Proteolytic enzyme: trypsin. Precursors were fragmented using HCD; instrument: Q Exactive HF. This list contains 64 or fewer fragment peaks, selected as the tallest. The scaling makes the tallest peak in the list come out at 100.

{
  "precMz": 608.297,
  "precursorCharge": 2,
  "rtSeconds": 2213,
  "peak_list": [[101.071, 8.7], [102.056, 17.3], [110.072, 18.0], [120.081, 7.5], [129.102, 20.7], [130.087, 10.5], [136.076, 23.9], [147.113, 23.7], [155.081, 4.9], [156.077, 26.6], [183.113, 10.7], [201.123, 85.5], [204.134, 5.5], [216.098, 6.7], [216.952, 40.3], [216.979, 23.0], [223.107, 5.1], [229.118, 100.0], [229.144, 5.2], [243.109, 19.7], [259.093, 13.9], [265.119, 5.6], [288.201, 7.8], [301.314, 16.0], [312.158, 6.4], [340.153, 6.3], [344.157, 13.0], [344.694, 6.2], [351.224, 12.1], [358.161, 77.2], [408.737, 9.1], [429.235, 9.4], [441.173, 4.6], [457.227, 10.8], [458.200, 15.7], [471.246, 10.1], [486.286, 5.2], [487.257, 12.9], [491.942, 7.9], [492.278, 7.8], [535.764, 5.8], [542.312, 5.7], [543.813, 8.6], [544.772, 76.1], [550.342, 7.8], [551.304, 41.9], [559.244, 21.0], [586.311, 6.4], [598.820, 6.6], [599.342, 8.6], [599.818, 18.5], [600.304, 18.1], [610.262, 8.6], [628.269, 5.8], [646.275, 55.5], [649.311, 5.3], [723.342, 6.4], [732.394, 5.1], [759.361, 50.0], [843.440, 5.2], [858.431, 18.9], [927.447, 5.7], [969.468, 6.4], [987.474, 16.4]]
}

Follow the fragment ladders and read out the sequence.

The precursor at m/z 608.297 with charge 2+ has a neutral mass of 1214.579 Da.

Starting from water plus a proton (19.018), the y series reads from the C-terminus:
y1 156.077: +137.059 = H
y2 243.109: +87.032 = S
y3 344.157: +101.048 = T
y4 458.200: +114.043 = N
y5 559.244: +101.044 = T
y6 646.275: +87.031 = S
y7 759.361: +113.086 = L/I
y8 858.431: +99.070 = V
y9 987.474: +129.043 = E
Last y ion to whole peptide (MH+): 228.11 = a gap, perhaps D + L/I, or E + V, or M + P

b series, reading in from the N-terminus, initial value a proton (1.007):
b2 229.118: +228.111 = a gap, perhaps D + L/I, or E + V, or M + P
b3 358.161: +129.043 = E
b4 457.227: +99.066 = V

Result: <gap 228.111>EVLSTNTSH, incomplete where a mass is shown. L is written for L/I.

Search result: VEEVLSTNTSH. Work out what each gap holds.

VE weighs 228.111, for the gap of 228.111.
Total: 1214.578 Da calculated, 1214.579 Da from the precursor.

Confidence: 99%
Fragment ions:
m/z 102.056: imm E
m/z 110.072: imm H
m/z 156.077: y1
m/z 201.123: a2
m/z 216.098: internal TN
m/z 229.118: b2
m/z 243.109: y2
m/z 259.093: internal EE
m/z 340.153: b3-H2O
m/z 344.157: y3
m/z 358.161: b3
m/z 429.235: a4
m/z 441.173: y4-NH3
m/z 457.227: b4
m/z 458.200: y4
m/z 471.246: internal EEVL
m/z 559.244: y5
m/z 628.269: y6-H2O
m/z 646.275: y6
m/z 759.361: y7
m/z 858.431: y8
m/z 969.468: y9-H2O
m/z 987.474: y9